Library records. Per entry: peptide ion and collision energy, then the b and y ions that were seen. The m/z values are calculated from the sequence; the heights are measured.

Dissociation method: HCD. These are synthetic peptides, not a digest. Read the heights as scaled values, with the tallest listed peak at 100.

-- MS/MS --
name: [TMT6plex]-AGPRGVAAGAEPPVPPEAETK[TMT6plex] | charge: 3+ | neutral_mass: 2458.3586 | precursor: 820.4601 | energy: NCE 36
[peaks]
301.207|2 = b1
376.276|10 = y1
452.253|23 = y6 2+
455.282|1 = b3
477.323|17 = y2
483.788|4 = b9 2+
500.779|100 = y7 2+
519.306|10 = b10 2+
583.828|49 = b11 2+
606.366|11 = y3
611.383|2 = b4
632.354|70 = b12 2+
647.366|21 = y10 2+
677.403|21 = y4
680.880|11 = b13 2+
730.415|12 = b14 2+
806.446|11 = y5
903.498|31 = y6
909.547|1 = b8
966.568|3 = b9
1000.551|71 = y7
1037.605|6 = b10
1099.620|3 = y8
1166.648|49 = b11
1196.672|4 = y9
1293.725|4 = y10
1459.822|13 = b14

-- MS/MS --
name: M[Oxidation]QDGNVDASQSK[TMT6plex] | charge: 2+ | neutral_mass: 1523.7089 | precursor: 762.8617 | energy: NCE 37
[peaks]
276.101|20 = b2
376.276|25 = y1
391.128|8 = b3
448.150|8 = b4
463.308|54 = y2
562.193|10 = b5
591.366|29 = y3
678.398|61 = y4
749.435|60 = y5
864.462|100 = y6
963.531|21 = y7
1134.595|13 = y9
1249.622|19 = y10

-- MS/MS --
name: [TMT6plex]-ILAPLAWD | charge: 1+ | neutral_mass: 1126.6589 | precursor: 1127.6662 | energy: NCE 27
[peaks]
320.124|2 = y2
343.254|17 = b1
456.338|31 = b2
527.375|100 = b3
601.298|22 = y5
624.428|3 = b4
672.335|7 = y6
737.512|26 = b5
785.419|3 = y7
808.549|51 = b6
994.629|24 = b7

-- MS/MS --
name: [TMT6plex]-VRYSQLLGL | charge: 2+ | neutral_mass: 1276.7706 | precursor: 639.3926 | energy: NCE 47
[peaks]
132.102|42 = y1
189.123|36 = y2
329.239|31 = b1
368.221|35 = b4 2+
432.250|100 = b5 2+
485.340|14 = b2
488.793|18 = b6 2+
545.335|3 = b7 2+
648.403|3 = b3
735.435|41 = b4
863.494|47 = b5
976.578|6 = b6

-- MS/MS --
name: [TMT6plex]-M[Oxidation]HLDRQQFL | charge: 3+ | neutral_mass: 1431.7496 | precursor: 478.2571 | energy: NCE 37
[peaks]
132.102|59 = y1
257.636|36 = b2 2+
279.170|30 = y2
314.178|3 = b3 2+
346.198|5 = y5 2+
371.691|8 = b4 2+
377.206|42 = b1
449.742|33 = b5 2+
513.771|36 = b6 2+
514.265|100 = b2
528.783|7 = y8 2+
577.801|84 = b7 2+
627.349|3 = b3
651.335|6 = b8 2+
691.389|19 = y5
742.376|6 = b4
806.416|55 = y6
919.500|19 = y7
1056.558|2 = y8

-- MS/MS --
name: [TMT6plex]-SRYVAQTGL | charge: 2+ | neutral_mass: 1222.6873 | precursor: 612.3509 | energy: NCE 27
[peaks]
132.102|9 = y1
189.123|25 = y2
290.171|42 = y3
317.202|3 = b1
368.221|10 = b4 2+
403.740|16 = b5 2+
418.230|8 = y4
467.769|58 = b6 2+
473.303|5 = b2
489.267|4 = y5
518.293|100 = b7 2+
546.804|85 = b8 2+
735.435|7 = b4
806.472|7 = b5
934.531|14 = b6
1035.578|3 = b7
1092.600|2 = b8

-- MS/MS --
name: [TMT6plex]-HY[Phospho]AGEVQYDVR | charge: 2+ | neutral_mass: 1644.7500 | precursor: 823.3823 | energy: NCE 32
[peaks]
175.119|19 = y1
274.187|100 = y2
367.229|16 = b1
389.214|4 = y3
434.184|2 = b5 2+
547.747|3 = b7 2+
552.278|5 = y4
610.259|6 = b2
680.336|6 = y5
681.296|5 = b3
686.792|8 = b9 2+
779.405|7 = y6
867.360|9 = b5
965.469|4 = y8
966.428|10 = b6
1036.506|7 = y9
1094.487|6 = b7
1257.550|3 = b8
1279.535|6 = y10
1372.577|37 = b9
1471.646|3 = b10

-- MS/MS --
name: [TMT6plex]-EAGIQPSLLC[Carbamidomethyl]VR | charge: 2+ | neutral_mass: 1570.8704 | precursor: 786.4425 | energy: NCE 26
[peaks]
175.119|26 = y1
274.187|7 = y2
359.213|54 = b1
430.250|33 = b2
434.218|8 = y3
487.271|21 = b3
547.302|8 = y4
600.355|49 = b4
728.414|100 = b5
747.418|4 = y6
844.471|86 = y7
912.499|10 = b7
972.530|44 = y8
1025.583|13 = b8
1085.614|10 = y9
1138.667|16 = b9
1142.635|42 = y10
1213.672|55 = y11
1298.698|11 = b10
1397.766|14 = b11

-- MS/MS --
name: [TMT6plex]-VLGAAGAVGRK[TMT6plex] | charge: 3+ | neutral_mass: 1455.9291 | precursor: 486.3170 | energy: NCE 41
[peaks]
329.239|46 = b1
344.737|5 = y4 2+
376.276|100 = y1
408.766|5 = y6 2+
442.323|17 = b2
444.285|4 = y7 2+
479.803|5 = y8 2+
499.344|22 = b3
508.314|23 = y9 2+
564.856|57 = y10 2+
570.381|39 = b4
589.398|5 = y3
641.418|15 = b5
698.440|53 = b6
769.477|30 = b7
816.525|13 = y6
868.545|5 = b8
887.562|12 = y7
1015.621|23 = y9
1128.705|15 = y10

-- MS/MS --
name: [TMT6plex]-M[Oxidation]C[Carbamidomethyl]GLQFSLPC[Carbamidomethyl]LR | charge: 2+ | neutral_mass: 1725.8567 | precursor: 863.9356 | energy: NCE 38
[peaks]
175.119|93 = y1
288.203|20 = y2
377.206|20 = b1
545.286|100 = y4
594.258|13 = b3
658.370|27 = y5
707.342|13 = b4
745.403|40 = y6
835.400|20 = b5
892.471|40 = y7
982.469|7 = b6
1020.530|33 = y8
1069.501|7 = b7
1133.614|13 = y9
1182.585|7 = b8
1190.635|60 = y10
1350.666|40 = y11

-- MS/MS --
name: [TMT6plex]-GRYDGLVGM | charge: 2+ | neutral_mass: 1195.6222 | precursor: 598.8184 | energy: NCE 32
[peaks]
150.058|15 = y1
207.080|25 = y2
306.148|7 = y3
361.195|100 = b4 2+
389.706|16 = b5 2+
443.293|2 = b2
446.248|42 = b6 2+
495.782|57 = b7 2+
524.293|40 = b8 2+
606.356|2 = b3
721.383|9 = b4
778.405|6 = b5
891.489|27 = b6
990.557|17 = b7
1047.578|6 = b8

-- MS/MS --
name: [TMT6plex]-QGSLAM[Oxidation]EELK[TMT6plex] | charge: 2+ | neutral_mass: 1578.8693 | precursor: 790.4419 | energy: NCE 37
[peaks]
358.229|64 = b1
376.276|100 = y1
415.250|27 = b2
489.360|60 = y2
502.282|61 = b3
615.366|50 = b4
618.402|37 = y3
686.403|60 = b5
747.445|28 = y4
833.439|4 = b6
894.480|3 = y5
962.481|3 = b7
965.518|3 = y6
1091.524|9 = b8
1204.608|5 = b9
1222.655|4 = y9

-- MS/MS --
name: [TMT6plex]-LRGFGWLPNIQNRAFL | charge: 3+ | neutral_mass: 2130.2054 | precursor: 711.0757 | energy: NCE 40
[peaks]
132.102|5 = y1
250.181|8 = b2 2+
278.692|4 = b3 2+
279.170|8 = y2
343.254|12 = b1
352.226|2 = b4 2+
380.737|43 = b5 2+
473.777|82 = b6 2+
499.355|8 = b2
506.309|7 = y4
530.319|52 = b7 2+
536.799|3 = y9 2+
578.845|12 = b8 2+
620.352|18 = y5
635.867|35 = b9 2+
692.409|5 = b10 2+
703.445|4 = b4
748.410|41 = y6
756.438|5 = b11 2+
760.467|34 = b5
813.459|5 = b12 2+
861.494|27 = y7
946.546|54 = b6
975.537|43 = y8
1059.630|19 = b7
1072.590|100 = y9
1185.674|4 = y10
1270.726|4 = b9